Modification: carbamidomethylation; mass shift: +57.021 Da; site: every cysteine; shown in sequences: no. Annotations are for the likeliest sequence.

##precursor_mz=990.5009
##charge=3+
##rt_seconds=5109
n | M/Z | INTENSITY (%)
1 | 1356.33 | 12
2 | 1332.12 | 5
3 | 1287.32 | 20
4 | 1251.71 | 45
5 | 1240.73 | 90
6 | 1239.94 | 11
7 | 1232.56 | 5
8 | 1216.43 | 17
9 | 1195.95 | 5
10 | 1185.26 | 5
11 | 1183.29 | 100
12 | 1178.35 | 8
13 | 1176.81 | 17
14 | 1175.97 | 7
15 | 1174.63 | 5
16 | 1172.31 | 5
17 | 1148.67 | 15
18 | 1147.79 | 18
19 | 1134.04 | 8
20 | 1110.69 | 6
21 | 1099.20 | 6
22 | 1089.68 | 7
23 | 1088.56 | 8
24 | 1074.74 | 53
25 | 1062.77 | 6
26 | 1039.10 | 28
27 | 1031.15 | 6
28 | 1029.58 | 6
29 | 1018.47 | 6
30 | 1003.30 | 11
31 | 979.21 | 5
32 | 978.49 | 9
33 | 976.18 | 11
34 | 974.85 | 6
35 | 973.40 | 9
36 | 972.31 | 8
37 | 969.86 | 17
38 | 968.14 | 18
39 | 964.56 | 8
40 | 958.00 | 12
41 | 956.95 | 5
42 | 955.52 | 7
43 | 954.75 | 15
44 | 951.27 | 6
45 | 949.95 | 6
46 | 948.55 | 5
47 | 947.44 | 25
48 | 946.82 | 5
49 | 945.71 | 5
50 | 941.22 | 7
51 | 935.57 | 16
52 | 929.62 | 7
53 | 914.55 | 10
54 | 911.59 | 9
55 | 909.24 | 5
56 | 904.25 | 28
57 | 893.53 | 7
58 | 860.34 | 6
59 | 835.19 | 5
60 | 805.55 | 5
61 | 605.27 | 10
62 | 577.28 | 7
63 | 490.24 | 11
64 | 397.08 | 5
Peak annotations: 490.24 [y4]; 893.53 [y8]; 964.56 [y9 +A]; 1183.29 [y22^2]; 1251.71 [y23^2 +H]; 1287.32 [y24^2 +A]; 904.25 [y25^3 +H]; 397.08 [b3 +VCH]; 605.27 [b5 +AH]; 911.59 [b16^2]; 968.14 [b17^2 +L]; 1039.10 [b19^2 +AA]; 1074.74 [b20^2 +A]; 1176.81 [b22^2 +FG]; 1240.73 [b23^2 +K]; 935.57 [b26^3 +PIN]; 947.44 [y9-NH3]; 1003.30 [b9 or b18^2]; 948.55 [y9-NH3+i]
Best match: VCHAHPTLSEAFREAN[Deamidated]LAAAFGKPINF - 0.35
Neutral mass: 2968.481 Da

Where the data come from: Source species: Mus musculus. Cleavage enzyme: trypsin. MS/MS on LTQ Orbitrap Elite, fragmentation by CID. Expect fragment mass errors of up to 0.5 m/z.